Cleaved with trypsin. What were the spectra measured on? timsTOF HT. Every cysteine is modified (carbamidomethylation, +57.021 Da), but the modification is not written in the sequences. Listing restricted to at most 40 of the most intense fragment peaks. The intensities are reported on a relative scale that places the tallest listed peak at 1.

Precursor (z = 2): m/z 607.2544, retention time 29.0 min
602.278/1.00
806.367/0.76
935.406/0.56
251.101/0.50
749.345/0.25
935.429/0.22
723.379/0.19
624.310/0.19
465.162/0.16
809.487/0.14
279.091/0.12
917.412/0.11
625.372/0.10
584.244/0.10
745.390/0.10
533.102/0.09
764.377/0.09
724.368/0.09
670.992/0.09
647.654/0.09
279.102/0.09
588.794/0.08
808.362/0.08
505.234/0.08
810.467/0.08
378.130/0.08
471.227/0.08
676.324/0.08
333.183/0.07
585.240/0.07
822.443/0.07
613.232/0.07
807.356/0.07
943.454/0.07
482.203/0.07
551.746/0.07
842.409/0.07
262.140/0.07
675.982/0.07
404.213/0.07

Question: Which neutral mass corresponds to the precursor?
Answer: (m/z − 1.00728) × 2 = 1212.494 Da.

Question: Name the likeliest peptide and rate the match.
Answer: DYEGFPDQDK
Match confidence: confident
Alternatives: -

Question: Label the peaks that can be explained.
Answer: 251.101: a2, 262.140: y2, 465.162: b4, 602.278: y5, 749.345: y6, 806.367: y7, 935.406: y8